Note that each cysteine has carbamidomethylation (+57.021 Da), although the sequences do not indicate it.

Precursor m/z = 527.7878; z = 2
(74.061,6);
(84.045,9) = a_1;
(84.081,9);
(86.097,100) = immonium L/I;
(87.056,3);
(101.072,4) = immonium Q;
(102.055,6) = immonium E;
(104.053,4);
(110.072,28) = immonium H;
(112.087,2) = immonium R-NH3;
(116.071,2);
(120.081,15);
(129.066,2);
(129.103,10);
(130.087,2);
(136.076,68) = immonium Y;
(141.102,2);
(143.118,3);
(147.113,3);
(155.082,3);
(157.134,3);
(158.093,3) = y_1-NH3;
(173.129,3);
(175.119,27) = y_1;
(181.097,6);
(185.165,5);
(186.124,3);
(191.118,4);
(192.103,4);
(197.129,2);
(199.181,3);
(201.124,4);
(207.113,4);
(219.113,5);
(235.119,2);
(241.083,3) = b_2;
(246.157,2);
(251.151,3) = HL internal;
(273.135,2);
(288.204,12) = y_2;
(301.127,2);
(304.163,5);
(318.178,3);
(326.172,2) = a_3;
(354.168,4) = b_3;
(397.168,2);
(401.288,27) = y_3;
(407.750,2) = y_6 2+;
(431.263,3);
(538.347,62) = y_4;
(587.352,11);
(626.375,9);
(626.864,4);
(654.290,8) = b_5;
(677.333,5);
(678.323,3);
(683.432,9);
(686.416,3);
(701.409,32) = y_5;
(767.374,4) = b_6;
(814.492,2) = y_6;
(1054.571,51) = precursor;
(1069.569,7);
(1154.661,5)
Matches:
  [-17.0265]-QELYHLIR: firm, 99%
Chemical formula: C49H75N13O13
Monoisotopic mass: 1053.5607 Da
Mass error: +0.3 ppm
Intensity explained: 71%
Bond coverage: 6 of 7
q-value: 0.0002
Observed mass: 1053.561 Da
Stretches of unproven order: Q1-E2

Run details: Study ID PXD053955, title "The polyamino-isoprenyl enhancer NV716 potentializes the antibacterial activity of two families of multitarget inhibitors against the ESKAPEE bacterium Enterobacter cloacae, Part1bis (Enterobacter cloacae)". The analysed material came from Enterobacter cloacae. The proteins had been digested by trypsin. Instrument of acquisition: Q Exactive Plus. Fragment peaks have been charge-reduced to 1+ wherever their charge could be determined.